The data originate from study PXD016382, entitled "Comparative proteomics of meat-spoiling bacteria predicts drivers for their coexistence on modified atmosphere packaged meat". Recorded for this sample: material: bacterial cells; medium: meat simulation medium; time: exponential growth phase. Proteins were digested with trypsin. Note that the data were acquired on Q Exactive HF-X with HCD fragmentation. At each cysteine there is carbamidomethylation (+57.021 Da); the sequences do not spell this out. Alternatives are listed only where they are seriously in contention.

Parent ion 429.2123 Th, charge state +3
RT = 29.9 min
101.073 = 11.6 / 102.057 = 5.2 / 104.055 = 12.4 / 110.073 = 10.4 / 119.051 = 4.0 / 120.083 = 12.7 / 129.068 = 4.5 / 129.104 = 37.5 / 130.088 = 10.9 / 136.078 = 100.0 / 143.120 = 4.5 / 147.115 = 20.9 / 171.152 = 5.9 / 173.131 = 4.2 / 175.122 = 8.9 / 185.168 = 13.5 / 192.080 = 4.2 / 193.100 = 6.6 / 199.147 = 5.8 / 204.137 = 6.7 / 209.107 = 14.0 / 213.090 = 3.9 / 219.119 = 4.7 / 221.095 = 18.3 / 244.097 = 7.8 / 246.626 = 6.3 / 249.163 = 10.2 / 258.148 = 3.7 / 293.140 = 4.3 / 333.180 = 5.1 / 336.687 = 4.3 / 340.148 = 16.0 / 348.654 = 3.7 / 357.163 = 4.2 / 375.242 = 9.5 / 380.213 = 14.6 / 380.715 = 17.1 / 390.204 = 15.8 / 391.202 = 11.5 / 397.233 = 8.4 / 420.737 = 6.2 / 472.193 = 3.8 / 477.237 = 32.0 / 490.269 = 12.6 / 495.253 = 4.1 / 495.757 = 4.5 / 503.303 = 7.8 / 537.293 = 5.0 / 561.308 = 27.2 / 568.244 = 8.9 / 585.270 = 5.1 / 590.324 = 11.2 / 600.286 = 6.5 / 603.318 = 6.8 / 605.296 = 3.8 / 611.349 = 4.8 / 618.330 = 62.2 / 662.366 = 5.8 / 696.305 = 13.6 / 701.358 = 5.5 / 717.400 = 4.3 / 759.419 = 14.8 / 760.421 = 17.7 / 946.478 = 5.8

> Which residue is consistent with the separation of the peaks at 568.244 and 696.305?
The separation is 128.061, consistent with glutamine (Q) at residue mass 128.059.

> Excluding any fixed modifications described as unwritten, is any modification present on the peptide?
Modifications to report: none.

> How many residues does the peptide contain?
It contains 12 residues.

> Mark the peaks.
* 147.115 = y1 +K
* 333.180 = y3 +GE
* 390.204 = y4 +G
* 477.237 = y5 +S
* 590.324 = y6 +L
* 946.478 = y9 +PMQ
* 340.148 = b3 +MAH
* 568.244 = b5 +PM
* 696.305 = b6 +Q
* 348.654 = b6^2
* 129.104 = y1-H2O
* 130.088 = y1-NH3
* 258.148 = y2-H2O
* 701.358 = y7-NH3
* 244.097 = int. GGE
* 357.163 = int. PMQ
* 101.073 = imm. Q
* 102.057 = imm. E
* 104.055 = imm. M
* 110.073 = imm. H

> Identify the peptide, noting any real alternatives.
MAHPMQLSGGEK
Confidence: 99%

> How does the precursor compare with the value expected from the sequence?
Calculation gives m/z 429.2058, hence an error of +15.2 ppm.